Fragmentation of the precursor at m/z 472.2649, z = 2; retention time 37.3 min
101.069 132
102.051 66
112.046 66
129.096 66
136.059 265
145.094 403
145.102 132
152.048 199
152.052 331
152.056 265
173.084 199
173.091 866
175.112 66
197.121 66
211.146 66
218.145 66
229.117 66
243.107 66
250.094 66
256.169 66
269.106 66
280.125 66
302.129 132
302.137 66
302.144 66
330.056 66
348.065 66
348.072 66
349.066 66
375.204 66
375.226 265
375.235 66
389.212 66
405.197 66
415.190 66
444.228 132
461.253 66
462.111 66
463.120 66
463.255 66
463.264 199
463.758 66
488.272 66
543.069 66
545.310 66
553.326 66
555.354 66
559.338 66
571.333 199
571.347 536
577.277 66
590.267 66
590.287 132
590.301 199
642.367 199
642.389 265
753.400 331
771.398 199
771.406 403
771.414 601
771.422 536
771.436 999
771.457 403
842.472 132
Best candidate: TAEAPVVEK
P(correct): 0.98
Elemental formula: C41H70N10O15 | Calculated mass: 942.5022 Da | Explained intensity: 29% | Bond coverage: 5 of 8 | Neutral mass: 942.515 Da | Specificity: one end was not made by the enzyme | Residues the ladder does not order: P5-V6, V7-K9
Ions assigned:
  375.226 y3+
  571.347 y5+
  642.389 y6+
  771.422 y7+
  842.472 y8+
  173.091 b2+
  302.137 b3+
  553.326 y5-H2O+
  753.400 y7-H2O+
  463.255 parent-H2O++
  463.758 parent-H2O++ isotope

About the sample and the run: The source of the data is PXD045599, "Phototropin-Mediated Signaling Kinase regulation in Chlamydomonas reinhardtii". The origin of the sample is Chlamydomonas reinhardtii. The digestion used trypsin. Source instrument: TripleTOF 5600.